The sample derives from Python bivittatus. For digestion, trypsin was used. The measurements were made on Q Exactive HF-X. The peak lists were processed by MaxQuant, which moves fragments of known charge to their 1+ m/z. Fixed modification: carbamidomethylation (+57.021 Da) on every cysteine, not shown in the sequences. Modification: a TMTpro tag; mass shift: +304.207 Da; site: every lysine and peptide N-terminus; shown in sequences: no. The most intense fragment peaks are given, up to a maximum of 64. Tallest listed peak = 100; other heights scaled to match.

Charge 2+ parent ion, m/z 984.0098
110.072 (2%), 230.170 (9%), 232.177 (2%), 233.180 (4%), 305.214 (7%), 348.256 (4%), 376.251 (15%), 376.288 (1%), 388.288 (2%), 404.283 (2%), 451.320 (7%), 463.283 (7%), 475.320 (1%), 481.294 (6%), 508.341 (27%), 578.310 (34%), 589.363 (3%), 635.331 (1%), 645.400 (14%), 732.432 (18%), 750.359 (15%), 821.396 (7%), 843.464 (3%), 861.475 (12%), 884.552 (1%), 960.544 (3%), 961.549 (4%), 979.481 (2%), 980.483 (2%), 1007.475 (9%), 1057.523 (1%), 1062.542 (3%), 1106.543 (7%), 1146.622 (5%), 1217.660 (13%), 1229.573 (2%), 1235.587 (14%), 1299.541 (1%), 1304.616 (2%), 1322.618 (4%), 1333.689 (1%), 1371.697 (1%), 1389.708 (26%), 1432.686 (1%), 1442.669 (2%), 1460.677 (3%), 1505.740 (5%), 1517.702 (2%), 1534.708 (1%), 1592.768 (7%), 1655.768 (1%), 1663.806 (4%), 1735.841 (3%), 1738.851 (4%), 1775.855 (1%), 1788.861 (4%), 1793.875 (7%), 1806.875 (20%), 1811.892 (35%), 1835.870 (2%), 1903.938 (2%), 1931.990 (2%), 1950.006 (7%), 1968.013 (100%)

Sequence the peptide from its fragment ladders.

The uncharged mass of the precursor at m/z 984.0098 (2+) is 1966.005 Da.

y ladder, read from the C-terminal end, beginning with water plus a proton (19.018):
y1 451.320: +432.302 = K(+304.21)
y2 508.341: +57.021 = G
y3 645.400: +137.059 = H
y4 732.432: +87.032 = S
y5 861.475: +129.043 = E
y6 960.544: +99.069 = V
y7 1146.622: +186.078 = W
y8 1217.660: +71.038 = A
y10 1389.708: +172.048 = a gap, perhaps D + G
From the last y ion to the whole peptide (MH+): 577.30 = a gap, perhaps C(+57.02) + L/I, or S + W, after taking off the terminal +304.21

b ladder (N-terminus first), start = proton (1.007):
b1 376.251: +375.244 = A with the terminal +304.21
b2 463.283: +87.032 = S
b3 578.310: +115.027 = a gap consistent with D
b4 635.331: +57.021 = G
b5 750.359: +115.028 = D
b6 821.396: +71.037 = A
b7 1007.475: +186.079 = W
b8 1106.543: +99.068 = V
b9 1235.587: +129.044 = E
b10 1322.618: +87.031 = S
Gap from the last b ion to MH+ - H2O: 626.38 = a stretch of undetermined residues

These steps get as far as AS<115.027>GDAWVESHGK, leaving the gaps open.

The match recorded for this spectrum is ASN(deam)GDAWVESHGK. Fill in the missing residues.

115.027: N(deam), 115.027 by calculation
The whole peptide comes to 1966.004 Da, against 1966.005 measured.

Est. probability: 0.99
Fragment assignments: b3 578.31, y2 508.34, y10 1389.71, y4 732.43, b5 750.36, b1 376.25, y3 645.40, b9 1235.59, y8 1217.66, y5 861.48, b7 1007.48, b8 1106.54, y1 451.32, b2 463.28, b6 821.40, tag ion 305.21, y7 1146.62, y6 iso1 961.55, b10 1322.62, a1 348.26, y6 960.54, y5-H2O 843.46, imm(H) 110.07, b10-H2O 1304.62, a7 979.48, y10-H2O 1371.70, b4 635.33